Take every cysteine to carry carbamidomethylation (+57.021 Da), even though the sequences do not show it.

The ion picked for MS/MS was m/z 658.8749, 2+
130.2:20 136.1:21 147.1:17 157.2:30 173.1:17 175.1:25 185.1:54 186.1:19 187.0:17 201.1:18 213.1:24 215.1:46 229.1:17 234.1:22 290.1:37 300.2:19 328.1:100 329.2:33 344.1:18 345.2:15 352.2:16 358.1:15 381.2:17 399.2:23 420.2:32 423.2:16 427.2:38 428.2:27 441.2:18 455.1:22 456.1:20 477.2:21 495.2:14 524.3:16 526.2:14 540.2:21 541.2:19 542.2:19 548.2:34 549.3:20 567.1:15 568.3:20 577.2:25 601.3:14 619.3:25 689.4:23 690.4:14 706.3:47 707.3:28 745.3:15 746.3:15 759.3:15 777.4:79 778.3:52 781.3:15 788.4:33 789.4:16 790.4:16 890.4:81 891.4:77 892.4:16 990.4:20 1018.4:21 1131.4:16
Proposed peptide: VDLVLASAGASVSK (prob. 99%)
Mods: none | Chemical formula: C57H101N15O20 | Share of listed intensity explained: 38% | Bonds covered: 10 of 13 | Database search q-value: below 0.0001 | Stretches of unproven order: V1-D2, G9-A10, S11-V12
Explained peaks: {"y1 +K": 147.1, "y2 +S": 234.1, "y4 +SV": 420.2, "y6 +GA": 548.2, "y7 +A": 619.3, "y8 +S": 706.3, "y9 +A": 777.4, "y10 +L": 890.4, "b2 +VD": 215.1, "b3 +L": 328.1, "b4 +V": 427.2, "b5 +L": 540.2, "y7-18": 601.3, "y9-18": 759.3, "a3": 300.2, "a4": 399.2, "y8 M+1": 707.3}

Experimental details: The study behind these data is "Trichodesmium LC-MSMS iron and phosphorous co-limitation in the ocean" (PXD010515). Material from Trichodesmium erythraeum IMS101 was analysed. The sample: strain: IMS101. The protease used was trypsin. These spectra were measured on Orbitrap Fusion. Fragment tolerance: 0.5 m/z.